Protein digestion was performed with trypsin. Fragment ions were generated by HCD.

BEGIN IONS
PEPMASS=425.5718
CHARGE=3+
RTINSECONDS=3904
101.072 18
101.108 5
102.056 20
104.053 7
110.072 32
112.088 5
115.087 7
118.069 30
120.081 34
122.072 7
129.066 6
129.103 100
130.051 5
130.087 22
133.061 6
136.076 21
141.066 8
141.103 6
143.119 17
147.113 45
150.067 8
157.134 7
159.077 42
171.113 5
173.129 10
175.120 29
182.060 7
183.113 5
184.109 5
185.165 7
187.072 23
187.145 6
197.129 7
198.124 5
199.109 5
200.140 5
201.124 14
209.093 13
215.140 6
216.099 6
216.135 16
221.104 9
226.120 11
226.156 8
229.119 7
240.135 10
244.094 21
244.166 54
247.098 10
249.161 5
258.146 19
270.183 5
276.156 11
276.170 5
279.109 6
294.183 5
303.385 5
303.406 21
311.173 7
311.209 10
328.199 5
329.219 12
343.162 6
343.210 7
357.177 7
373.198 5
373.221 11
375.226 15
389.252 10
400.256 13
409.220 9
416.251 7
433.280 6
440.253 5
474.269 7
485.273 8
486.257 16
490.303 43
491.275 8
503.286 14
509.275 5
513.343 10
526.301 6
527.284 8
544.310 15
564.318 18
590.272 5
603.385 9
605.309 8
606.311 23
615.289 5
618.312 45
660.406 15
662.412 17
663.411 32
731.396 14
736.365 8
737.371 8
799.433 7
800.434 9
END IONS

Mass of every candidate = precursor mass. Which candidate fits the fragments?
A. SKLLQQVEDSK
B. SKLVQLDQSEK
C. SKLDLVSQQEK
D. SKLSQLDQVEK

(D)

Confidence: 99%
Peak identities: 101.07 -> immonium Q; 101.11 -> immonium K; 102.06 -> immonium E; 129.10 -> y1-H2O+; 130.09 -> y1-NH3+; 147.11 -> y1+; 198.12 -> b2-H2O+; 199.11 -> b2-NH3+; 216.14 -> b2+; 258.15 -> y2-H2O+; 276.16 -> y2+; 311.21 -> b3-H2O+; 329.22 -> b3+; 343.16 -> internal-DQV; 357.18 -> internal-QLD; 375.23 -> y3+; 416.25 -> b4+; 485.27 -> y4-H2O+; 486.26 -> y4-NH3+; 491.28 -> b9-H2O++; 503.29 -> y4+; 526.30 -> b5-H2O+; 527.28 -> b5-NH3+; 544.31 -> b5+; 618.31 -> y5+; 731.40 -> y6+